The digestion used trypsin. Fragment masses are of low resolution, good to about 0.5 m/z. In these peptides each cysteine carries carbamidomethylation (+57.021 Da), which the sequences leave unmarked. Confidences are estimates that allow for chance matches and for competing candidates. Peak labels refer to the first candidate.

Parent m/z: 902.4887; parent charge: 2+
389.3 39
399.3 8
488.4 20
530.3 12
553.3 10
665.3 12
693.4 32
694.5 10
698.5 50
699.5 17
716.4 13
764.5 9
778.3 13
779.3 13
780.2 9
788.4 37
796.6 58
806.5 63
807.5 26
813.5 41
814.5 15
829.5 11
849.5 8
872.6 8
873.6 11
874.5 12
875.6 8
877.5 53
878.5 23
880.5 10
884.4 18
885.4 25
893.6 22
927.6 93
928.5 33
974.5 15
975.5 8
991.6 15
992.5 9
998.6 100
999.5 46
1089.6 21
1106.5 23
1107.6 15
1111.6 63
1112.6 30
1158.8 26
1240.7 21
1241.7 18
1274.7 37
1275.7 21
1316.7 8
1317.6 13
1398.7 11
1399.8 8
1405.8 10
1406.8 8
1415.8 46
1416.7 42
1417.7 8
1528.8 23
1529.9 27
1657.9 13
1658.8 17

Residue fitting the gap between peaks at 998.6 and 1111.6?
The residue matching the gap of 113.0 is leucine or isoleucine (L/I), residue mass 113.1.

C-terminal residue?
Lysine, i.e. K.

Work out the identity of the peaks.
- y9, 998.6
- y8, 927.6
- b6, 806.5
- y10, 1111.6
- y13^2+, 796.6
- b7, 877.5
- y6, 698.5
- b12, 1415.8
- y9 isotope, 999.5
- b12 isotope, 1416.7
- y7, 813.5
- y3, 389.3
- y11, 1274.7
- b6-H2O, 788.4
- y8 isotope, 928.5
- b5, 693.4
- y10 isotope, 1112.6
- b13 isotope, 1529.9
- b6 isotope, 807.5
- b13, 1528.8
- b7 isotope, 878.5
- b9, 1106.5
- precursor-H2O^2+, 893.6
- y11 isotope, 1275.7
- b9-NH3, 1089.6
- y4, 488.4
- y6 isotope, 699.5
- y7 isotope, 814.5
- b9 isotope, 1107.6
- b8, 991.6
- b8-NH3, 974.5
- b14, 1657.9
- b4, 530.3
- a5, 665.3
- b12-NH3, 1398.7
- b5 isotope, 694.5
- y12, 1405.8
- b8 isotope, 992.5
- b12-NH3 isotope, 1399.8
- b11, 1316.7
- y12 isotope, 1406.8
- a7, 849.5
- b3, 399.3
- b8-NH3 isotope, 975.5

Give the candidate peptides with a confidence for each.
LVWMYLANDPIVLEK, probability 99%

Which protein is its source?
Extended synaptotagmin-2 (A0A8W8NU13), residues 408 to 422 (shared; other genes: 2).